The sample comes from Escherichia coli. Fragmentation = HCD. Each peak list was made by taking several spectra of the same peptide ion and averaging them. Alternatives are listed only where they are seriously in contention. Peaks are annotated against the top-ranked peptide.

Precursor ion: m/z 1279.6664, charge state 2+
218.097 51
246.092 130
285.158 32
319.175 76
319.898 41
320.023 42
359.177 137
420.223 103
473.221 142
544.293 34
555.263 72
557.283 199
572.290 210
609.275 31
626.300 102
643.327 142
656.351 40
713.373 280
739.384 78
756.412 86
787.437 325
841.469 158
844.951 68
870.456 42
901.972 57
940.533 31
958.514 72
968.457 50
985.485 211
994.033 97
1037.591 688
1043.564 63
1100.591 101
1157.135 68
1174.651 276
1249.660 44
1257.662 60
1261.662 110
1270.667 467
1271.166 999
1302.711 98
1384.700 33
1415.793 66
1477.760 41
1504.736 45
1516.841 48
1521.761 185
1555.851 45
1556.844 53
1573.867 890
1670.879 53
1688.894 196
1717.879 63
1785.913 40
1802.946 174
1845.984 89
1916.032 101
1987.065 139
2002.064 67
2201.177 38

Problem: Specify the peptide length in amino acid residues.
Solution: Its length is 24 residues.

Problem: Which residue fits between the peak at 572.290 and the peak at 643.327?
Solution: The spacing comes out at 71.037. That corresponds to alanine (A), residue mass 71.037.

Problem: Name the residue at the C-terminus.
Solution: Arginine [R].

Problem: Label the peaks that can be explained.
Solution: 319.175 = y3 +GSR, 420.223 = y4 +T, 557.283 = y5 +H, 656.351 = y6 +V, 713.373 = y7 +G, 841.469 = y8 +K, 940.533 = y9 +V, 1037.591 = y10 +P, 1174.651 = y11 +H, 1302.711 = y12 +Q, 1415.793 = y13 +L, 1516.841 = y14 +T, 1573.867 = y15 +G, 787.437 = y15^2, 1688.894 = y16 +N(deam), 844.951 = y16^2, 1802.946 = y17 +N, 901.972 = y17^2, 1916.032 = y18 +L, 958.514 = y18^2, 1987.065 = y19 +A, 994.033 = y19^2, 1043.564 = y20^2 +V, 1100.591 = y21^2 +N, 1157.135 = y22^2 +I, 246.092 = b2 +NM, 359.177 = b3 +I, 473.221 = b4 +N, 572.290 = b5 +V, 643.327 = b6 +A, 756.412 = b7 +L, 870.456 = b8 +N, 985.485 = b9 +N(deam), 1384.700 = b13, 1521.761 = b14 +H, 1717.879 = b16 +PV, 1845.984 = b17 +K, 2002.064 = b19 +GV, 1555.851 = y15-H2O, 1556.844 = y15-NH3, 1670.879 = y16-H2O, 1785.913 = y17-NH3, 555.263 = b5-NH3, 626.300 = b6-NH3, 739.384 = b7-NH3, 968.457 = b9-NH3, 1504.736 = b14-NH3, 218.097 = a2, 544.293 = a5, 1270.667 = parent-H2O^2, 1271.166 = parent-NH3^2, 285.158 = internal NVA

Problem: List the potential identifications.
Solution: NMINVALNN(deam)GTLQHPVKGVHTGSR
P(correct): 99%
Alternative assignments: nothing close

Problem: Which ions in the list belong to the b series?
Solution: b2, b3, b4, b5, b6, b7, b8, b9, b13, b14, b16, b17 and b19.